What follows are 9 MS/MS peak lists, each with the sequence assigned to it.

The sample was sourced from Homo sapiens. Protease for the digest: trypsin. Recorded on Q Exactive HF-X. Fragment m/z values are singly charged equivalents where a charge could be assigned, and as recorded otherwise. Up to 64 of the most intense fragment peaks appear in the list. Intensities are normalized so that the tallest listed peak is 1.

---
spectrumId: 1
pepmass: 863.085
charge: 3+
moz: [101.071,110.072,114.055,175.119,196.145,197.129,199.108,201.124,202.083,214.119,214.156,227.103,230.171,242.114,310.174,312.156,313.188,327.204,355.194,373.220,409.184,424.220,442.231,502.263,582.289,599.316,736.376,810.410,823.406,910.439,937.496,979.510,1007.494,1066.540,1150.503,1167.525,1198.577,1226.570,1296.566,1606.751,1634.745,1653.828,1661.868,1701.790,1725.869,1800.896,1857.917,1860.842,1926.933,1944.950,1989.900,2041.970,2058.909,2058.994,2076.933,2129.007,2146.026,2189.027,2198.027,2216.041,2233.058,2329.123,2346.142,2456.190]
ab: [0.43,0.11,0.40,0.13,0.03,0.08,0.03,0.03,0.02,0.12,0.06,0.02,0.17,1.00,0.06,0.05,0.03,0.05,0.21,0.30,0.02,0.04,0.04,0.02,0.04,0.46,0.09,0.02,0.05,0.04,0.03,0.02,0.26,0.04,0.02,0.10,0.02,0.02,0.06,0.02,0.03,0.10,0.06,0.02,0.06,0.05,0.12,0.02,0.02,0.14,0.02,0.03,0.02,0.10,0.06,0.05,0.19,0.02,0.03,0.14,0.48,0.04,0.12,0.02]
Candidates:
1. [Acetyl]-AQISSNSGFK[TMT6plex]EC[Carbamidomethyl]PSSHPEPTR (confidence 0.99)
Chemical formula: C106[13C]4H172N31[15N]O38S; Calculated monoisotopic mass: 2586.2336 Da; Bonds covered: 19 of 20
Peak identities:
| m/z | ion |
|---|---|
| 101.071 | imm(Q) |
| 110.072 | imm(H) |
| 114.055 | b1 |
| 175.119 | y1 |
| 199.108 | internal PT |
| 201.124 | internal IS |
| 202.083 | internal SN |
| 214.119 | a2 |
| 227.103 | internal PE |
| 230.171 | whole tag |
| 242.114 | b2 |
| 327.204 | a3 |
| 355.194 | b3 |
| 373.220 | y3 |
| 409.184 | internal PSSH |
| 424.220 | b4-H2O |
| 442.231 | b4 |
| 502.263 | y4 |
| 582.289 | y5-NH3 |
| 599.316 | y5 |
| 736.376 | y6 |
| 823.406 | y7 |
| 910.439 | y8 |
| 1007.494 | y9 |
| 1150.503 | y10-NH3 |
| 1167.525 | y10 |
| 1296.566 | y11 |
| 1653.828 | y12 |
| 1800.896 | y13 |
| 1857.917 | y14 |
| 1926.933 | y15-H2O |
| 1944.950 | y15 |
| 2041.970 | y16-NH3 |
| 2058.994 | y16 |
| 2129.007 | y17-NH3 |
| 2146.026 | y17 |
| 2198.027 | b18-NH3 |
| 2216.041 | y18-NH3 |
| 2233.058 | y18 |
| 2329.123 | y19-NH3 |
| 2346.142 | y19 |
| 2456.190 | y20-H2O |

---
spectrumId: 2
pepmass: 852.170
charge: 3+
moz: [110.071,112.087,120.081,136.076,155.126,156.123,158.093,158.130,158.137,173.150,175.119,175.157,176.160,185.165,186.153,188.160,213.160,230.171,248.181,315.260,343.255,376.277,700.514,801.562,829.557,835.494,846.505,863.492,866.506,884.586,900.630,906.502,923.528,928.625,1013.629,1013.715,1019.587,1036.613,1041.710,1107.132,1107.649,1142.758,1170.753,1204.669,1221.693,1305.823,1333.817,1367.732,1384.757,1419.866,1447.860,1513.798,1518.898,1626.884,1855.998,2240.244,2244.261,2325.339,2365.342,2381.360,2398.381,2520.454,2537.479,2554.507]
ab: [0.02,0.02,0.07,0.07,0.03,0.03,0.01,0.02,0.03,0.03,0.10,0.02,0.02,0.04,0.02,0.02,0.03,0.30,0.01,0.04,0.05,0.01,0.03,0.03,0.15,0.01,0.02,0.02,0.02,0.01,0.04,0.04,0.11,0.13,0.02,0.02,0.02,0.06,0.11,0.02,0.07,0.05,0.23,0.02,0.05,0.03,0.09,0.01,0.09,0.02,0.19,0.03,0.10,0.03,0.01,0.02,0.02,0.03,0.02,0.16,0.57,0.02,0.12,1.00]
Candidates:
1. [TMT6plex]-LK[TMT6plex]EVLEYNAIGGK[TMT6plex]YNR (confidence 0.99)
Chemical formula: C108[13C]12H195N26[15N]3O31; Calculated monoisotopic mass: 2553.4887 Da; Bonds covered: 12 of 15
Peak identities:
| m/z | ion |
|---|---|
| 112.087 | imm(R-NH3) |
| 136.076 | imm(Y) |
| 158.093 | y1-NH3 |
| 175.119 | y1 |
| 185.165 | internal VL-CO |
| 213.160 | internal VL |
| 230.171 | whole tag |
| 315.260 | a1 |
| 343.255 | b1 |
| 700.514 | b2 |
| 801.562 | a3 |
| 829.557 | b3 |
| 846.505 | precursor-NH3 3+ |
| 866.506 | y5 |
| 900.630 | a4 |
| 906.502 | y6-NH3 |
| 923.528 | y6 |
| 928.625 | b4 |
| 1013.715 | a5 |
| 1019.587 | y7-NH3 |
| 1036.613 | y7 |
| 1041.710 | b5 |
| 1107.649 | y8 |
| 1142.758 | a6 |
| 1170.753 | b6 |
| 1204.669 | y9-NH3 |
| 1221.693 | y9 |
| 1305.823 | a7 |
| 1333.817 | b7 |
| 1367.732 | y10-NH3 |
| 1384.757 | y10 |
| 1419.866 | a8 |
| 1447.860 | b8 |
| 1513.798 | y11 |
| 1518.898 | b9 |
| 1626.884 | y12 |
| 2554.507 | precursor |

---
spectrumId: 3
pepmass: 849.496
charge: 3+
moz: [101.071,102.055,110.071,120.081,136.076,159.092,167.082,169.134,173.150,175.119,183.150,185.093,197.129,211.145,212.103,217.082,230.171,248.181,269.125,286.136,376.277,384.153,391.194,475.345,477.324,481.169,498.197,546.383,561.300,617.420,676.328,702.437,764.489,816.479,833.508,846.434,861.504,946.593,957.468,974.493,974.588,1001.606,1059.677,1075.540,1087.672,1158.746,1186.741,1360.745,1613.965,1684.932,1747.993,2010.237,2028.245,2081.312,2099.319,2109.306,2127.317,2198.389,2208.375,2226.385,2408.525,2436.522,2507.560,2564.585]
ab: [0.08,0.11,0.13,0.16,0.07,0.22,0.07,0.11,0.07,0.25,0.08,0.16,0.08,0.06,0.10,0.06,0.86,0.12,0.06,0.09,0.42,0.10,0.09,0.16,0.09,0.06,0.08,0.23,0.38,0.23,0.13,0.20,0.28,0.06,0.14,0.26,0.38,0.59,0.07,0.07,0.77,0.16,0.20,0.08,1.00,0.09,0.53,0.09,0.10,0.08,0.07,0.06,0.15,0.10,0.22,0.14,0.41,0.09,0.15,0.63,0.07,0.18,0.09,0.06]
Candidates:
1. [TMT6plex]-K[TMT6plex]NC[Carbamidomethyl]IIVPNGDNVFAAVK[TMT6plex] (confidence 0.99)
Chemical formula: C106[13C]12H195N26[15N]3O30S; Calculated monoisotopic mass: 2545.4659 Da; Bonds covered: 9 of 16
Peak identities:
| m/z | ion |
|---|---|
| 120.081 | imm(F) |
| 230.171 | whole tag |
| 269.125 | internal PNG |
| 376.277 | y1 |
| 384.153 | internal PNGD |
| 475.345 | y2 |
| 498.197 | internal PNGDN |
| 546.383 | y3 |
| 617.420 | y4 |
| 764.489 | y5 |
| 833.508 | a3 |
| 861.504 | b3 |
| 946.593 | a4 |
| 974.588 | b4 |
| 1059.677 | a5 |
| 1087.672 | b5 |
| 1158.746 | a6 |
| 1186.741 | b6 |
| 1360.745 | y11 |

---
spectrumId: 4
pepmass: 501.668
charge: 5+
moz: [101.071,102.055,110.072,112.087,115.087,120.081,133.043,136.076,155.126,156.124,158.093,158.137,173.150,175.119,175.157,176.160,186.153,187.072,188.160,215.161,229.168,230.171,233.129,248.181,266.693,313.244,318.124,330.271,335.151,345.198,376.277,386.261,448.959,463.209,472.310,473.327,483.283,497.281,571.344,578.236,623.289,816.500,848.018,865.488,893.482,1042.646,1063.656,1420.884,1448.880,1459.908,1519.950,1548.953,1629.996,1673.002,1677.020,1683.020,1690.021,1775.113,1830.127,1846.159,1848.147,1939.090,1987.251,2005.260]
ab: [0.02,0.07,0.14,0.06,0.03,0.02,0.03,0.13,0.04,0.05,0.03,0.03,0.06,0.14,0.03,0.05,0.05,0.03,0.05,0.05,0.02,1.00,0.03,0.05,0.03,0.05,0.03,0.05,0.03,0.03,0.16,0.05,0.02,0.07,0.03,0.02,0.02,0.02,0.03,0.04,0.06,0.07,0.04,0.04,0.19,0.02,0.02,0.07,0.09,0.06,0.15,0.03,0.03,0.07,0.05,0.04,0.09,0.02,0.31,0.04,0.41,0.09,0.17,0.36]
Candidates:
1. [TMT6plex]-DASRPHVVK[TMT6plex]VYSEDGAC[Carbamidomethyl]R (confidence 0.90)
Chemical formula: C101[13C]8H176N30[15N]2O33S; Calculated monoisotopic mass: 2503.3007 Da; Bonds covered: 7 of 17
Peak identities:
| m/z | ion |
|---|---|
| 102.055 | imm(E) |
| 110.072 | imm(H) |
| 112.087 | imm(R-NH3) |
| 133.043 | imm(C(cam)) |
| 136.076 | imm(Y) |
| 158.093 | y1-NH3 |
| 175.119 | y1 |
| 230.171 | whole tag |
| 318.124 | y2-NH3 |
| 335.151 | y2 |
| 345.198 | b1 |
| 463.209 | y4 |
| 578.236 | y5 |
| 865.488 | a6 |
| 893.482 | b6 |
| 1420.884 | a9 |
| 1448.880 | b9 |

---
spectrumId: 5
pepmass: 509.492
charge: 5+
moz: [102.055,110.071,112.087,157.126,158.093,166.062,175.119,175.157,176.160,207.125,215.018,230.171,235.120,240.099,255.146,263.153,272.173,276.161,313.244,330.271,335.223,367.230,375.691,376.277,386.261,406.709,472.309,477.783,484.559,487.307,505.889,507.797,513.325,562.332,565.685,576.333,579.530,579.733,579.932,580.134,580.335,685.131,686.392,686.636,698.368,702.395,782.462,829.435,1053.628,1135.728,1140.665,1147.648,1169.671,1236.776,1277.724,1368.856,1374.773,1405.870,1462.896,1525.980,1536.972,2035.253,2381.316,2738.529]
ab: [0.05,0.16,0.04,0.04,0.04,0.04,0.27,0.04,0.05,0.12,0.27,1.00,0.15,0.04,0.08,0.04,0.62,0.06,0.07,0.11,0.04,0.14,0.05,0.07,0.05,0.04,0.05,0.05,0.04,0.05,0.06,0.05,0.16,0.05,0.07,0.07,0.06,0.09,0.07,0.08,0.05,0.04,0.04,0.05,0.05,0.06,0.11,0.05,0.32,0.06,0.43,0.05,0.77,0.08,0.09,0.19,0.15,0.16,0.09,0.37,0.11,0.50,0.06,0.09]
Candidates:
1. [TMT6plex]-HTTENK[TMT6plex]PHSPK[TMT6plex]TPEPR (confidence 0.99)
Chemical formula: C103[13C]12H186N29[15N]3O32; Calculated monoisotopic mass: 2542.4225 Da; Bonds covered: 9 of 15
Peak identities:
| m/z | ion |
|---|---|
| 102.055 | imm(E) |
| 110.071 | imm(H) |
| 112.087 | imm(R-NH3) |
| 158.093 | y1-NH3 |
| 175.119 | y1 |
| 230.171 | whole tag |
| 255.146 | y2-NH3 |
| 272.173 | y2 |
| 276.161 | b3-H2O 2+ |
| 367.230 | b1 |
| 406.709 | b5 2+ |
| 505.889 | precursor-H2O 5+ |
| 576.333 | b6-H2O 2+ |
| 698.368 | b4 |
| 702.395 | b8 2+ |
| 782.462 | internal PK[TMT6plex]TPE |
| 1053.628 | y7 |
| 1140.665 | y8 |
| 1169.671 | b6 |
| 1277.724 | y9 |
| 1374.773 | y10 |

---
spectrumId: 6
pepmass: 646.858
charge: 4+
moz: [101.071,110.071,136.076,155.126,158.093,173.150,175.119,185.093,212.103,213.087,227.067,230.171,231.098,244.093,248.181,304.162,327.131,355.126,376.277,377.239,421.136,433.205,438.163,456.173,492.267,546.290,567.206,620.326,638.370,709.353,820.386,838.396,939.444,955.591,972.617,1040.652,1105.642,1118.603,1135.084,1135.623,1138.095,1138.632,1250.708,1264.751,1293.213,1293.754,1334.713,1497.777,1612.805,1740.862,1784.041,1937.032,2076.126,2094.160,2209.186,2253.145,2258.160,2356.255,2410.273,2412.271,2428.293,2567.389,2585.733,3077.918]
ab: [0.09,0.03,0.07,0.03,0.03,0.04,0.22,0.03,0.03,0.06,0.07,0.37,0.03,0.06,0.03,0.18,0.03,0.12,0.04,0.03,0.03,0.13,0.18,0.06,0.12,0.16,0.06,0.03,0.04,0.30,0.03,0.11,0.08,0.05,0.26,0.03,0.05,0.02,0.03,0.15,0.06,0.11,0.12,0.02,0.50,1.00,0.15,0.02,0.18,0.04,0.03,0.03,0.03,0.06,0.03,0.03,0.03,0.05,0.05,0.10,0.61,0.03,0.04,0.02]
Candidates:
1. [TMT6plex]-FDQQK[TMT6plex]NDYDQLQK[TMT6plex]AR (confidence 0.99)
Chemical formula: C105[13C]12H185N28[15N]3O34; Calculated monoisotopic mass: 2583.4014 Da; Bonds covered: 9 of 14
Peak identities:
| m/z | ion |
|---|---|
| 101.071 | imm(Q) |
| 136.076 | imm(Y) |
| 158.093 | y1-NH3 |
| 175.119 | y1 |
| 230.171 | whole tag |
| 377.239 | b1 |
| 492.267 | b2 |
| 620.326 | b3 |
| 955.591 | y6-NH3 |
| 972.617 | y6 |
| 1105.642 | b5 |
| 1250.708 | y8 |
| 1334.713 | b7 |
| 1497.777 | b8 |
| 1612.805 | b9 |
| 1740.862 | b10 |
| 2076.126 | y13-NH3 |

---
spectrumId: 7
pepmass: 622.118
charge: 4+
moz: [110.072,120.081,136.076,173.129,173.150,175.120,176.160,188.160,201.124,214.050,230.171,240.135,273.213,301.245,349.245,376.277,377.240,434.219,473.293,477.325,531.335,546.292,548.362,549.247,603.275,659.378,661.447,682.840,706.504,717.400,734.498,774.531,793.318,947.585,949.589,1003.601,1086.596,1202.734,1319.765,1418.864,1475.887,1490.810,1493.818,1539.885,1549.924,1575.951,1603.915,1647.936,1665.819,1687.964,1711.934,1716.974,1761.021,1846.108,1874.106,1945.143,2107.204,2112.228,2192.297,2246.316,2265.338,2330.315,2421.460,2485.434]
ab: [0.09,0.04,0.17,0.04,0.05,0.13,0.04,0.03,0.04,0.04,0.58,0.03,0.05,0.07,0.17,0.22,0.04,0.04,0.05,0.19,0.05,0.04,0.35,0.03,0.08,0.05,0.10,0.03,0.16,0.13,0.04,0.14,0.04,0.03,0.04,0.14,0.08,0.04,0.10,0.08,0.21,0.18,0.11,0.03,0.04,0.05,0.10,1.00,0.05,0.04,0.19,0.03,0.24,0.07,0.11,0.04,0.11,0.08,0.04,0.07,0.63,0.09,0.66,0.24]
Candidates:
1. [TMT6plex]-FK[TMT6plex]M[Oxidation]ADK[TMT6plex]DGDLIATK[TMT6plex] (confidence 0.99)
Chemical formula: C100[13C]16H193N21[15N]4O31S; Calculated monoisotopic mass: 2484.4433 Da; Bonds covered: 9 of 13
Peak identities:
| m/z | ion |
|---|---|
| 120.081 | imm(F) |
| 230.171 | whole tag |
| 349.245 | a1 |
| 376.277 | y1 |
| 377.240 | b1 |
| 477.325 | y2 |
| 531.335 | y3-NH3 |
| 548.362 | y3 |
| 661.447 | y4 |
| 706.504 | a2 |
| 734.498 | b2 |
| 774.531 | y5 |
| 1003.601 | b5-CH4SO |
| 1418.864 | y9 |
| 1475.887 | b7-CH4SO |
| 1539.885 | b7 |
| 1647.936 | b9-CH4SO |
| 1687.964 | y12-CH4SO |
| 1711.934 | b9 |
| 1761.021 | b10-CH4SO |
| 1874.106 | b11-CH4SO |
| 1945.143 | b12-CH4SO |

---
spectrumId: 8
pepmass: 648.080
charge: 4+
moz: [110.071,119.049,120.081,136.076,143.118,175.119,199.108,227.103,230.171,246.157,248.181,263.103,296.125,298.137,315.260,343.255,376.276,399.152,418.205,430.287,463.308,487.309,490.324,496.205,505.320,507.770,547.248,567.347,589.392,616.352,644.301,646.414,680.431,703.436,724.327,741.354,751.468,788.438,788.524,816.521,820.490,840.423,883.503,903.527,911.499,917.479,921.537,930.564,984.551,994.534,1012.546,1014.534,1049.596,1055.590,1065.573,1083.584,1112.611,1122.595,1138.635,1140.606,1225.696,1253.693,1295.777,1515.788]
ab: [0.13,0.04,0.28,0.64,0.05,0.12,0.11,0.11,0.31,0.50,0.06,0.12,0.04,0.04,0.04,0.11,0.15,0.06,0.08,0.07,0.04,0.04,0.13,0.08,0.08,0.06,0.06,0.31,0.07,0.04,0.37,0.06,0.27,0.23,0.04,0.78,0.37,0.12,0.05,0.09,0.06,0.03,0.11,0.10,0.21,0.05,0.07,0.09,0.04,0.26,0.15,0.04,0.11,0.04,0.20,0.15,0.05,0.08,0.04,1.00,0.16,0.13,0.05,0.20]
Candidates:
1. [TMT6plex]-SIHLAC[Carbamidomethyl]TAGIFDAYVPPEGDAR (confidence 0.99)
Chemical formula: C112[13C]4H178N29[15N]O35S; Calculated monoisotopic mass: 2588.2896 Da; Bonds covered: 17 of 21
Peak identities:
| m/z | ion |
|---|---|
| 110.071 | imm(H) |
| 120.081 | imm(F) |
| 136.076 | imm(Y) |
| 175.119 | y1 |
| 199.108 | internal PE-CO |
| 227.103 | internal PE |
| 230.171 | whole tag |
| 246.157 | y2 |
| 263.103 | internal FD |
| 399.152 | internal PEGD |
| 418.205 | y4 |
| 430.287 | b2 |
| 496.205 | internal PPEGD |
| 547.248 | y5 |
| 567.347 | b3 |
| 644.301 | y6 |
| 680.431 | b4 |
| 724.327 | y7-NH3 |
| 741.354 | y7 |
| 751.468 | b5 |
| 840.423 | y8 |
| 883.503 | a6 |
| 911.499 | b6 |
| 984.551 | a7 |
| 994.534 | b7-H2O |
| 1012.546 | b7 |
| 1055.590 | a8 |
| 1065.573 | b8-H2O |
| 1083.584 | b8 |
| 1112.611 | a9 |
| 1122.595 | b9-H2O |
| 1140.606 | b9 |
| 1225.696 | a10 |
| 1253.693 | b10 |
| 1515.788 | b12 |

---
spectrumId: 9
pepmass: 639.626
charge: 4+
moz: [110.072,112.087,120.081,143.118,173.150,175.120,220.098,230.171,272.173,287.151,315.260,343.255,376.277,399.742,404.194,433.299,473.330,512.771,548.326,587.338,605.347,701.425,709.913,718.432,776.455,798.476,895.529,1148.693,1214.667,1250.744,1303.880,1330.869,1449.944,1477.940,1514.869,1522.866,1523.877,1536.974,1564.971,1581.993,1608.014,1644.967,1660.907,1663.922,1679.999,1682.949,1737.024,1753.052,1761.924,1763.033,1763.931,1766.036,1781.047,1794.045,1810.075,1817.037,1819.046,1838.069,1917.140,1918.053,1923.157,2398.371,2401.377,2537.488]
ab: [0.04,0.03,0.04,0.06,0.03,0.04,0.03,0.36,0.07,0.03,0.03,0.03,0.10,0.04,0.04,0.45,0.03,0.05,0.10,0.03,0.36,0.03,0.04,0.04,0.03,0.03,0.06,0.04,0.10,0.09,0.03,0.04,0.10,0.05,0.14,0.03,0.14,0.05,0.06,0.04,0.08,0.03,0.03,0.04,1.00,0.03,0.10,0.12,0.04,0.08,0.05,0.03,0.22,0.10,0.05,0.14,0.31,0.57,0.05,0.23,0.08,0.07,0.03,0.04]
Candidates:
1. [TMT6plex]-IK[TMT6plex]EK[TMT6plex]GSFSDTGLGDGK[TMT6plex] (confidence 0.99)
Chemical formula: C102[13C]16H195N23[15N]4O34; Calculated monoisotopic mass: 2554.4778 Da; Bonds covered: 11 of 15
Peak identities:
| m/z | ion |
|---|---|
| 120.081 | imm(F) |
| 230.171 | whole tag |
| 315.260 | a1 |
| 343.255 | b1 |
| 376.277 | y1 |
| 433.299 | y2 |
| 548.326 | y3 |
| 587.338 | y4-H2O |
| 605.347 | y4 |
| 718.432 | y5 |
| 1330.869 | b6 |
| 1449.944 | a7 |
| 1477.940 | b7 |
| 1536.974 | a8 |
| 1564.971 | b8 |
| 1679.999 | b9 |
| 1753.052 | a10 |
| 1763.033 | b10-H2O |
| 1781.047 | b10 |
| 1810.075 | a11 |
| 1838.069 | b11 |